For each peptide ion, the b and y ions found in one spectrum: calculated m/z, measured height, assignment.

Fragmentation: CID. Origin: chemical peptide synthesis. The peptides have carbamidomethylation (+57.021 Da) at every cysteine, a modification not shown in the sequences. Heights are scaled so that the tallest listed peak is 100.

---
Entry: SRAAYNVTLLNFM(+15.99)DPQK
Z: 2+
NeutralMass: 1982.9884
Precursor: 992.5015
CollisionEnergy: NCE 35
mz_values: [315.178, 372.224, 386.215, 432.222, 487.251, 504.745, 545.306, 549.278, 561.287, 602.328, 611.810, 634.286, 661.345, 663.321, 675.862, 718.366, 749.380, 762.389, 781.355, 799.898, 835.416, 855.419, 863.437, 895.398, 919.449, 948.985, 976.521, 1008.482, 1089.605, 1121.566, 1203.648, 1222.614, 1321.682, 1350.716, 1435.725, 1497.752, 1598.788, 1612.779, 1669.825, 1709.832, 1740.863, 1837.890]
intensity_values: [1, 67, 2, 1, 5, 1, 1, 3, 1, 1, 1, 4, 1, 7, 4, 4, 2, 16, 10, 1, 3, 3, 16, 22, 4, 13, 28, 12, 47, 9, 21, 17, 4, 14, 4, 9, 2, 100, 1, 1, 2, 1]
assignment: ["b3+", "y3+", "b4+", "b8++", "y4+", "y8++", "b10++", "b5+", "y9++", "b11++", "y10++", "y5+", "y11++", "b6+", "b12++", "y12++", "b13++", "b7+", "y6+", "y13++", "y14++", "b15++", "b8+", "y7+", "b16++", "y16++", "b9+", "y8+", "b10+", "y9+", "b11+", "y10+", "y11+", "b12+", "y12+", "b13+", "y13+", "b14+", "y14+", "b15+", "y15+", "b16+"]

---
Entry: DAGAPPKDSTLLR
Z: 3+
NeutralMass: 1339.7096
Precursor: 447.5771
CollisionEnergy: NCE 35
mz_values: [144.605, 175.119, 187.071, 201.147, 244.093, 288.203, 295.187, 315.130, 319.169, 352.701, 401.287, 412.183, 416.748, 420.198, 465.274, 470.722, 502.335, 509.235, 513.801, 527.264, 549.319, 577.830, 583.806, 589.367, 613.349, 637.330, 704.394, 752.357, 832.489, 839.389, 929.541, 940.437, 1053.521]
intensity_values: [1, 1, 13, 1, 13, 3, 1, 31, 1, 1, 5, 2, 1, 3, 2, 2, 2, 1, 100, 2, 6, 67, 1, 1, 1, 1, 1, 1, 1, 1, 1, 1, 1]
assignment: ["y2++", "y1+", "b2+", "y3++", "b3+", "y2+", "y5++", "b4+", "b7++", "y6++", "y3+", "b5+", "y7++", "b9++", "y8++", "b10++", "y4+", "b6+", "y9++", "b11++", "y10++", "y11++", "b12++", "y5+", "y12++", "b7+", "y6+", "b8+", "y7+", "b9+", "y8+", "b10+", "b11+"]

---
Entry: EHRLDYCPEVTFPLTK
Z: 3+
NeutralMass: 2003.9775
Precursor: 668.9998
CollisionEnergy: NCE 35
mz_values: [212.109, 248.160, 267.109, 303.186, 326.164, 361.245, 403.245, 407.696, 423.210, 458.297, 467.766, 487.711, 516.292, 536.237, 536.294, 596.308, 600.759, 605.366, 650.293, 651.321, 677.839, 700.817, 706.413, 774.351, 805.482, 814.384, 822.877, 869.945, 879.419, 929.943, 934.524, 938.475, 974.415, 1031.577, 1071.468, 1191.608, 1200.510, 1299.579, 1354.671, 1400.626, 1547.695]
intensity_values: [1, 2, 1, 1, 7, 1, 1, 19, 2, 20, 1, 55, 100, 7, 7, 27, 46, 27, 47, 27, 1, 15, 69, 7, 43, 12, 1, 12, 3, 3, 12, 3, 38, 93, 1, 3, 2, 1, 1, 1, 1]
assignment: ["b3++", "y2+", "b2+", "y5++", "b5++", "y3+", "y7++", "b6++", "b3+", "y4+", "y8++", "b7++", "y9++", "b8++", "b4+", "y10++", "b9++", "y5+", "b10++", "b5+", "y11++", "b11++", "y6+", "b12++", "y7+", "b6+", "b13++", "y14++", "b14++", "b15++", "y8+", "y15++", "b7+", "y9+", "b8+", "y10+", "b9+", "b10+", "y11+", "b11+", "b12+"]

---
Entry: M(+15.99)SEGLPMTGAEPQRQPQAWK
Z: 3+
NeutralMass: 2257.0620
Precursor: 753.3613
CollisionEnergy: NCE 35
mz_values: [235.075, 315.174, 333.192, 364.117, 379.203, 404.229, 421.139, 457.254, 521.283, 532.288, 534.223, 569.809, 629.341, 631.276, 669.849, 698.360, 751.342, 757.399, 762.316, 814.404, 815.372, 862.930, 863.364, 863.898, 913.500, 919.473, 920.385, 927.927, 947.983, 991.422, 1041.559, 1056.021, 1056.485, 1120.465, 1138.612, 1217.518, 1267.654, 1395.713, 1629.736]
intensity_values: [2, 1, 1, 2, 1, 1, 1, 1, 1, 1, 6, 3, 2, 1, 2, 4, 1, 1, 1, 2, 1, 100, 100, 20, 1, 6, 1, 1, 34, 1, 1, 5, 5, 1, 1, 1, 1, 1, 1]
assignment: ["b2+", "y5++", "y2+", "b3+", "y6++", "y3+", "b4+", "y7++", "y8++", "y4+", "b5+", "y9++", "y5+", "b6+", "y11++", "y12++", "b14++", "y6+", "b7+", "y14++", "b15++", "y15++", "b8+", "b16++", "y7+", "y16++", "b9+", "b17++", "y17++", "b10+", "y8+", "y19++", "b19++", "b11+", "y9+", "b12+", "y10+", "y12+", "b15+"]

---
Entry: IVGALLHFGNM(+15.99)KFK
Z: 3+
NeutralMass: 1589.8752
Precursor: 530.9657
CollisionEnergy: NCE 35
mz_values: [211.642, 213.160, 270.181, 285.159, 294.181, 341.218, 342.181, 352.726, 422.276, 426.261, 444.226, 454.302, 512.755, 567.386, 569.297, 569.312, 585.310, 625.839, 649.358, 661.358, 683.354, 689.869, 704.445, 722.892, 739.403, 740.376, 851.514, 887.444, 908.535, 1024.503]
intensity_values: [1, 6, 1, 1, 1, 1, 1, 1, 1, 1, 1, 1, 2, 1, 2, 2, 1, 3, 1, 1, 1, 100, 1, 1, 11, 3, 1, 1, 1, 1]
assignment: ["y3++", "b2+", "b3+", "y4++", "y2+", "b4+", "y5++", "b7++", "y3+", "b8++", "y7++", "b5+", "y8++", "b6+", "y9++", "y4+", "b11++", "y10++", "b12++", "y11++", "y5+", "y12++", "b7+", "b13++", "y13++", "y6+", "b8+", "y7+", "b9+", "y8+"]

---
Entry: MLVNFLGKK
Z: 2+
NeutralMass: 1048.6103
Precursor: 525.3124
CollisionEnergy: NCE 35
mz_values: [223.160, 245.132, 275.208, 332.229, 344.200, 353.716, 403.250, 445.313, 458.243, 459.792, 592.382, 605.312, 706.425, 718.396, 775.417, 805.493, 903.512, 918.577]
intensity_values: [1, 30, 1, 7, 8, 1, 25, 7, 3, 26, 11, 3, 50, 3, 1, 100, 5, 15]
assignment: ["y4++", "b2+", "y2+", "y3+", "b3+", "y6++", "y7++", "y4+", "b4+", "y8++", "y5+", "b5+", "y6+", "b6+", "b7+", "y7+", "b8+", "y8+"]

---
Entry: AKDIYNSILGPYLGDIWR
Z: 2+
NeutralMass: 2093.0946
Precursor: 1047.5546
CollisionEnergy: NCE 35
mz_values: [315.166, 361.198, 428.250, 474.282, 538.293, 589.309, 591.314, 595.322, 646.331, 695.380, 705.357, 724.893, 752.401, 753.404, 759.415, 792.389, 867.459, 890.475, 905.473, 922.478, 960.499, 1012.036, 1018.557, 1019.531, 1075.578, 1076.552, 1172.631, 1189.636, 1302.720, 1335.694, 1389.753, 1448.778, 1503.795, 1505.800, 1620.827, 1666.859, 1733.911, 1779.943, 1894.970, 1919.990]
intensity_values: [1, 2, 2, 11, 1, 2, 4, 1, 10, 1, 4, 1, 1, 1, 7, 3, 1, 1, 20, 2, 1, 5, 39, 58, 13, 100, 1, 59, 11, 5, 15, 10, 12, 3, 7, 10, 3, 3, 3, 4]
assignment: ["b3+", "y2+", "b4+", "y3+", "b10++", "y4+", "b5+", "y10++", "y5+", "y12++", "b6+", "b13++", "y13++", "b14++", "y6+", "b7+", "b16++", "y15++", "b8+", "y7+", "b17++", "y17++", "b9+", "y8+", "b10+", "y9+", "b11+", "y10+", "y11+", "b12+", "y12+", "b13+", "y13+", "b14+", "b15+", "y14+", "b16+", "y15+", "y16+", "b17+"]

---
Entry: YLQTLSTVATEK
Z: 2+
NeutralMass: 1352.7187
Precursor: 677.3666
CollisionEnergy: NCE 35
mz_values: [276.155, 277.155, 368.198, 377.203, 405.213, 424.740, 448.240, 475.264, 506.261, 539.293, 547.309, 595.835, 619.345, 648.356, 706.377, 735.388, 807.425, 848.472, 906.493, 949.520, 977.530, 1077.579, 1078.578, 1190.663, 1207.620]
intensity_values: [6, 5, 1, 4, 7, 1, 6, 2, 18, 13, 8, 4, 100, 25, 7, 49, 2, 9, 4, 15, 2, 9, 7, 1, 6]
assignment: ["y2+", "b2+", "y7++", "y3+", "b3+", "y8++", "y4+", "y9++", "b4+", "y10++", "y5+", "y11++", "b5+", "y6+", "b6+", "y7+", "b7+", "y8+", "b8+", "y9+", "b9+", "y10+", "b10+", "y11+", "b11+"]

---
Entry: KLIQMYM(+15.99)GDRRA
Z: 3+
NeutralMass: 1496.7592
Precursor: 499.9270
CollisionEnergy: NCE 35
mz_values: [178.139, 201.632, 242.168, 242.186, 246.156, 259.146, 355.270, 361.174, 389.220, 402.257, 442.706, 462.738, 483.329, 491.248, 508.226, 517.284, 548.762, 572.255, 574.306, 614.369, 628.797, 685.339, 704.863, 777.433, 884.404, 924.468, 981.490, 1015.445, 1096.517]
intensity_values: [1, 15, 5, 5, 3, 1, 5, 1, 1, 9, 5, 5, 8, 21, 2, 1, 1, 18, 1, 2, 45, 100, 25, 1, 1, 1, 1, 1, 3]
assignment: ["b3++", "y3++", "b4++", "b2+", "y2+", "y4++", "b3+", "y6++", "b6++", "y3+", "y7++", "b7++", "b4+", "b8++", "y8++", "y4+", "b9++", "y9++", "y5+", "b5+", "y10++", "y11++", "b11++", "b6+", "y7+", "b7+", "b8+", "y8+", "b9+"]

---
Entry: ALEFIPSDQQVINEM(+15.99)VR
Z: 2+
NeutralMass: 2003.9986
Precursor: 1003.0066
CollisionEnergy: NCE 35
mz_values: [314.171, 421.223, 461.239, 550.265, 574.324, 624.306, 664.308, 671.376, 716.348, 758.408, 772.891, 777.392, 873.435, 876.461, 910.946, 967.488, 1129.552, 1132.578, 1228.621, 1247.605, 1334.637, 1341.705, 1431.690, 1455.748, 1544.774, 1584.790, 1691.842, 1731.826, 1820.885, 1830.894]
intensity_values: [2, 2, 15, 2, 19, 1, 12, 1, 31, 1, 9, 10, 1, 5, 2, 1, 3, 4, 6, 2, 2, 7, 100, 2, 2, 2, 1, 1, 1, 1]
assignment: ["b3+", "y3+", "b4+", "y4+", "b5+", "y10++", "y5+", "b6+", "y12++", "b7+", "y13++", "y6+", "b8+", "y7+", "y15++", "y16++", "b10+", "y9+", "b11+", "y10+", "y11+", "b12+", "y12+", "b13+", "y13+", "b14+", "y14+", "b15+", "y15+", "b16+"]

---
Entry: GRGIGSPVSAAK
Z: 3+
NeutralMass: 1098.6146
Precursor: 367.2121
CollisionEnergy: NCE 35
mz_values: [136.079, 145.097, 147.113, 188.613, 192.621, 214.130, 218.150, 221.132, 238.147, 264.648, 271.151, 286.674, 289.187, 313.174, 330.190, 358.701, 376.219, 384.235, 406.225, 415.243, 441.257, 475.287, 477.262, 521.804, 528.289, 572.340, 625.342, 659.372, 716.394, 724.410]
intensity_values: [1, 1, 2, 3, 1, 1, 2, 1, 1, 13, 1, 100, 9, 15, 5, 6, 58, 4, 4, 1, 6, 21, 2, 1, 38, 27, 1, 1, 1, 1]
assignment: ["b3++", "y3++", "y1+", "y4++", "b4++", "b2+", "y2+", "b5++", "y5++", "b6++", "b3+", "y6++", "y3+", "b7++", "y7++", "y8++", "y4+", "b4+", "b9++", "y9++", "b5+", "y5+", "b11++", "y11++", "b6+", "y6+", "b7+", "y7+", "y8+", "b8+"]

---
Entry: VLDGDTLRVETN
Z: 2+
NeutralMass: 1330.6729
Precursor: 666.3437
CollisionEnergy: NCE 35
mz_values: [213.160, 234.108, 328.187, 363.151, 366.206, 385.208, 416.730, 435.738, 462.219, 474.243, 485.272, 500.235, 502.754, 600.317, 601.283, 616.810, 618.321, 714.367, 731.405, 832.452, 870.468, 947.479, 969.536, 1004.501, 1098.579, 1119.528, 1199.627, 1232.612]
intensity_values: [12, 24, 13, 7, 1, 3, 1, 1, 13, 1, 4, 17, 2, 72, 23, 14, 46, 22, 26, 33, 55, 10, 57, 27, 100, 88, 31, 2]
assignment: ["b2+", "y2+", "b3+", "y3+", "y6++", "b4+", "y7++", "b8++", "y4+", "y8++", "b9++", "b5+", "y9++", "b11++", "b6+", "y11++", "y5+", "b7+", "y6+", "y7+", "b8+", "y8+", "b9+", "y9+", "b10+", "y10+", "b11+", "y11+"]